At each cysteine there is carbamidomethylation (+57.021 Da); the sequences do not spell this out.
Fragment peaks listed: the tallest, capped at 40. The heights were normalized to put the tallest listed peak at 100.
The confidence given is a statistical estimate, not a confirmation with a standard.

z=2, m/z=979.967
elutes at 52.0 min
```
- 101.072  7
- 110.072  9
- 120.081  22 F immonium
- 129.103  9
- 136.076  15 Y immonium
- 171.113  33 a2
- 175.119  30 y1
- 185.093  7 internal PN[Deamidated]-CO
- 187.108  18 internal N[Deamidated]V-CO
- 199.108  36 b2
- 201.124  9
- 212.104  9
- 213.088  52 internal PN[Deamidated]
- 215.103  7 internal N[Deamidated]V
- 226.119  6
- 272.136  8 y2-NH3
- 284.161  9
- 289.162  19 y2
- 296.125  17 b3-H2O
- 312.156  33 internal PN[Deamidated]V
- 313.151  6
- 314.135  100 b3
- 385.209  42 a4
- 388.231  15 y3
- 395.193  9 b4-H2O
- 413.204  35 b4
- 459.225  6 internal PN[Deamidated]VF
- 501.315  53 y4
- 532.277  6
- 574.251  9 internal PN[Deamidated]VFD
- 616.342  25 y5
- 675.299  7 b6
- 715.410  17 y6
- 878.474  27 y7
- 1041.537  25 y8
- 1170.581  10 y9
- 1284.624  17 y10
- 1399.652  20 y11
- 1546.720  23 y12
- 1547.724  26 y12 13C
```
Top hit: TPN[Deamidated]VFDNQ[Deamidated]YYVDLVNR [high, 95%]
Calculated monoisotopic mass: 1957.9058 Da
Matched intensity: 92%
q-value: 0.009
Order not shown by the fragments: T1-P2

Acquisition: Sample conditions: material: painting ground layer (canvas). Proteins were subjected to digestion with trypsin. Spectra were recorded on Q Exactive HF using HCD fragmentation.